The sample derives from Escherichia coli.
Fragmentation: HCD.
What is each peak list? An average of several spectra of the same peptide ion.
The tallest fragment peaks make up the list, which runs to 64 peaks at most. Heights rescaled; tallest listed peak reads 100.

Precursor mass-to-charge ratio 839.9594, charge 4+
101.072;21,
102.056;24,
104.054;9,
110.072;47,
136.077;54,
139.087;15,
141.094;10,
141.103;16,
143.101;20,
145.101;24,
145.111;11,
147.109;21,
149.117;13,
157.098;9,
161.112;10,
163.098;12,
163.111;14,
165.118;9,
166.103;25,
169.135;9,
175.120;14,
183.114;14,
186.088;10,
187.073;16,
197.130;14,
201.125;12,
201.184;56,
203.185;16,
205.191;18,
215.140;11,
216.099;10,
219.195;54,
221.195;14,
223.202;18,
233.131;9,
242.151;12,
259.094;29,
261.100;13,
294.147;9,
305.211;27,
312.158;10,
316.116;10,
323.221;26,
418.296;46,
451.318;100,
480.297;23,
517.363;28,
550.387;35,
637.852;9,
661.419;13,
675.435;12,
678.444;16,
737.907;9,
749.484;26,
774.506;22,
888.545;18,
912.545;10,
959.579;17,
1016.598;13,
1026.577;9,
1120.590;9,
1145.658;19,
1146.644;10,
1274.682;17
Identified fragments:
| m/z | ion |
|---|---|
| 451.32 | y1 |
| 550.39 | y2 |
| 678.44 | y3 |
| 749.48 | y4 |
| 912.55 | y5 |
| 1026.58 | y6 |
| 418.30 | b1 |
| 517.36 | b2 |
| 675.44 | b4 |
| 774.51 | b5 |
| 888.55 | b6 |
| 959.58 | b7 |
| 1016.60 | b8 |
| 1145.66 | b9 |
| 1274.68 | b10 |
| 661.42 | y3-NH3 |
| 316.12 | internal GEE |
| 101.07 | imm. Q |
| 102.06 | imm. E |
| 136.08 | imm. Y |
| 305.21 | tag ion |
| 1146.64 | b9 iso1 |
Putative peptide: (+304.21)-LVGTVNAGEEVTLLQTDANTNYAQVK(+304.21) 99%
Molecular formula: C132[13C]14H242N38[15N]2O49
Monoisotopic mass: 3355.8085 Da
Share of listed intensity explained: 44%
Backbone bonds with an ion: 15 of 25